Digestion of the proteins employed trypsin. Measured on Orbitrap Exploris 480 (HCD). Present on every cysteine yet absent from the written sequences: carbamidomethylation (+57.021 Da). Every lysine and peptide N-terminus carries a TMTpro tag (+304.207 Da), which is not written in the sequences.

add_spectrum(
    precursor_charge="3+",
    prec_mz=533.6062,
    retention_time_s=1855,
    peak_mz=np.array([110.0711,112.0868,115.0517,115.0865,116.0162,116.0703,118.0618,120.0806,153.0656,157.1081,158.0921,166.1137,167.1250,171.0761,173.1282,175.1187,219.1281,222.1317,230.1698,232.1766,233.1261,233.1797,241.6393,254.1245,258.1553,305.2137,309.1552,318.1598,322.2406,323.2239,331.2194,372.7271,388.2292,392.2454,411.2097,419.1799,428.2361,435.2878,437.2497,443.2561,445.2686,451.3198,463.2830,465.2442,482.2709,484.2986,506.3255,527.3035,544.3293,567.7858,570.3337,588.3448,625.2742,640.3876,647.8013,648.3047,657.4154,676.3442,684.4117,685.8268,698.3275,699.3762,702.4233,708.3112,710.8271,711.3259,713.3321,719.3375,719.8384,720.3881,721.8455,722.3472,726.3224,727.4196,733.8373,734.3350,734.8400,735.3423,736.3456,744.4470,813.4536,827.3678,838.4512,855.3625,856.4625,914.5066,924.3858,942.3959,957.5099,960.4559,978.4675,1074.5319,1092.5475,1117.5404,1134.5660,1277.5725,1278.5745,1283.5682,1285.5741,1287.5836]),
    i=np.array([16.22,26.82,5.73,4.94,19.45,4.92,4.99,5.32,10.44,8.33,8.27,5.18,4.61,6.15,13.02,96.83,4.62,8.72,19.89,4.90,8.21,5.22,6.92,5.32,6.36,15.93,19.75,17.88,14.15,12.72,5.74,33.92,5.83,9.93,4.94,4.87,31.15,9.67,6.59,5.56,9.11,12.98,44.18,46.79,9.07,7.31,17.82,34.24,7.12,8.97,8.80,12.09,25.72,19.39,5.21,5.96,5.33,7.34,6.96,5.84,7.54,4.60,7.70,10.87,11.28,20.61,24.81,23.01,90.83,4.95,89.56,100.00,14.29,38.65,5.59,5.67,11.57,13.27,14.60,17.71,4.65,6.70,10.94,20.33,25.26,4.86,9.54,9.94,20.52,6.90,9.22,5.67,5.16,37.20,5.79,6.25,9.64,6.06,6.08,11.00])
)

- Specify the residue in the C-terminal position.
  Residue: arginine (R).

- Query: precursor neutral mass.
  1597.797 Da = 3 × (m/z − 1.00728).

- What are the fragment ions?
  112.0868 [imm(R-NH3)], 157.1081 [y1-H2O], 158.0921 [y1-NH3], 166.1137 [y2 2+], 175.1187 [y1], 305.2137 [intact tag], 331.2194 [y2], 372.7271 [y6 2+], 428.2361 [y3-NH3], 437.2497 [y7 2+], 465.2442 [b1], 527.3035 [y4-NH3], 544.3293 [y4], 567.7858 [y9 2+], 625.2742 [b2], 640.3876 [y5-NH3], 657.4154 [y5], 698.3275 [a3], 708.3112 [b3-H2O], 726.3224 [b3], 727.4196 [y6-NH3], 744.4470 [y6], 827.3678 [a4], 855.3625 [b4], 856.4625 [y7-NH3], 924.3858 [b5-H2O], 942.3959 [b5], 957.5099 [y8-NH3], 1117.5404 [y9-NH3], 1134.5660 [y9]

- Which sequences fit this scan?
  CCTESLVNRR
Confidence: very high, 99%
Alternative assignments: n/a

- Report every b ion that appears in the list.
  b1, b2, b3, b4 and b5.

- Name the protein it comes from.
  Albumin (ALB, P02768), residues 500 to 509; the same sequence is also encoded elsewhere (other genes: 1).

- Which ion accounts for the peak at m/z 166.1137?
  The peak at m/z 166.1137 is the ion y2 2+, which here means the last 2 residues (RR), charge 2+.